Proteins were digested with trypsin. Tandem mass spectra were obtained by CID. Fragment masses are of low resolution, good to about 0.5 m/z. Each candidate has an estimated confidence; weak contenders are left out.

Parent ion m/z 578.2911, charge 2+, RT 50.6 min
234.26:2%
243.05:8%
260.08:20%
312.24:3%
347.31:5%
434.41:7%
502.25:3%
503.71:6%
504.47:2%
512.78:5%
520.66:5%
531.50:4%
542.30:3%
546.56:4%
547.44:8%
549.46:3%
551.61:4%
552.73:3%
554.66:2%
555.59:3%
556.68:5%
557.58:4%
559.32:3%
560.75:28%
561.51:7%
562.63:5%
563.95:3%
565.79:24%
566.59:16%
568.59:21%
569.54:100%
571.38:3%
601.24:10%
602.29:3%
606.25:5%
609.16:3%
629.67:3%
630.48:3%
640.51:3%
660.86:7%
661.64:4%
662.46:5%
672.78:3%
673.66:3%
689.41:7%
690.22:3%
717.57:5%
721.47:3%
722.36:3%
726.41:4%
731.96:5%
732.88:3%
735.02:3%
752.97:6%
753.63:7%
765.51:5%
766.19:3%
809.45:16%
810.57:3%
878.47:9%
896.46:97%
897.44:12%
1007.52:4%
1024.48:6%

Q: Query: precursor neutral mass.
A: 1154.568 Da, found by subtracting 1.00728 from the m/z and multiplying the difference by 2.

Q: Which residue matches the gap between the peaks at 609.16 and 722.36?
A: The step is 113.20; leucine or isoleucine (L/I) has residue mass 113.08 and matches it.

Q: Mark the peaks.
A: 234.26 y2 +SK, 434.41 y4 +SI, 547.44 y5 +I, 662.46 y6 +D, 896.46 y8 +SF, 260.08 b2 +MQ, 609.16 b5 +SFD, 722.36 b6 +I, 878.47 y8-H2O, 243.05 b2-NH3, 809.45 b7 or y7, 569.54 prec-H2O(2+), 897.44 y8 M+1

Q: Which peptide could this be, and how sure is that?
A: MQSFDISISK - secure

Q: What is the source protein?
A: Fibropellin-1 (A0A8W8JHD7), residues 1539 to 1548.